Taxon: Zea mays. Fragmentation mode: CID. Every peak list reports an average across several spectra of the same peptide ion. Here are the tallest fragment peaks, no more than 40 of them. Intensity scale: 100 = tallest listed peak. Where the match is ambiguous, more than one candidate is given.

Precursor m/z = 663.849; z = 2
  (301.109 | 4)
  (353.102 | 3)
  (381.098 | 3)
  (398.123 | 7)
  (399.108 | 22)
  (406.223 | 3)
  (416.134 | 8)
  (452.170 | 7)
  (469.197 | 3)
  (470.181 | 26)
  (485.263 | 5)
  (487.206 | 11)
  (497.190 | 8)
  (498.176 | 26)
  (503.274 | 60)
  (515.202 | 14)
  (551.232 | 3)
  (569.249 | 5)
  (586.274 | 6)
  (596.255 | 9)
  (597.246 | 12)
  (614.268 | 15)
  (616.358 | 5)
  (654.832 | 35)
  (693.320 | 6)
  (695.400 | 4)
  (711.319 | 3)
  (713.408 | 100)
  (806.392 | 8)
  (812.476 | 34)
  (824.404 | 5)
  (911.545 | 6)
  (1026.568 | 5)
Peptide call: QGDDVVPIPGTTK
Confidence: 99%
Monoisotopic mass: 1325.6827 Da
Share of listed intensity explained: 88%
Peaks accounted for: b3 = 301.109; b4-18 = 398.123; b4-17 = 399.108; y4 = 406.223; b4 = 416.134; y5-18 = 485.263; a5 = 487.206; b5-18 = 497.190; b5-17 = 498.176; y5 = 503.274; b5 = 515.202; a6 = 586.274; b6-18 = 596.255; b6-17 = 597.246; b6 = 614.268; y6 = 616.358; p-18^2+ = 654.832; y7-18 = 695.400; b7 = 711.319; y7 = 713.408; b8-18 = 806.392; y8 = 812.476; b8 = 824.404; y9 = 911.545; y10 = 1026.568